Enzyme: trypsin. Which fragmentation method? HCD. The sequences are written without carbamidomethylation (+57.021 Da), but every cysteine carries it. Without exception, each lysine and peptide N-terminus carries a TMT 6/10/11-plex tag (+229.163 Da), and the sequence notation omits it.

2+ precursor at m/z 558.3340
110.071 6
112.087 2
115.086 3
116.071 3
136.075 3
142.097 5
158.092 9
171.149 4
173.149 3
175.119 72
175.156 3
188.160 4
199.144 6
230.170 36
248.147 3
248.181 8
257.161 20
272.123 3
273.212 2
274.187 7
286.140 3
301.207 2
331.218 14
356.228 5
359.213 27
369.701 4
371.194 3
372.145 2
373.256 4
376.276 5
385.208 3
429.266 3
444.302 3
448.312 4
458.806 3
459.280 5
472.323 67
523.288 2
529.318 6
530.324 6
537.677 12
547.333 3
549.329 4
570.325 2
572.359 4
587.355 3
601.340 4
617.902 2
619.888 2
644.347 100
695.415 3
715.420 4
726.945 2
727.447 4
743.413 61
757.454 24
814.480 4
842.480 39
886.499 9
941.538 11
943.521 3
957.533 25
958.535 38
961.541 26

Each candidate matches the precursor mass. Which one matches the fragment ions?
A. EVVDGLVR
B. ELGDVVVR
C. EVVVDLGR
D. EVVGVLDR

Option B: ELGDVVVR. Counting the matched b and y ions gives 7 for A, 11 for B, 4 for C and 4 for D.

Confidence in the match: high
Ion assignments: 112.087 (imm. R-NH3) | 158.092 (y1-NH3) | 171.149 (internal-VV-CO) | 175.119 (y1) | 199.144 (internal-VV) | 230.170 (tag ion) | 257.161 (y2-NH3) | 272.123 (internal-GDV) | 274.187 (y2) | 286.140 (internal-LGD) | 331.218 (a1) | 356.228 (y3-NH3) | 359.213 (b1) | 371.194 (internal-GDVV) | 373.256 (y3) | 385.208 (internal-LGDV) | 444.302 (a2) | 472.323 (y4) | 529.318 (b3) | 549.329 (p-H2O^2+) | 570.325 (y5-NH3) | 587.355 (y5) | 644.347 (b4) | 715.420 (a5) | 743.413 (b5) | 757.454 (y7) | 842.480 (b6)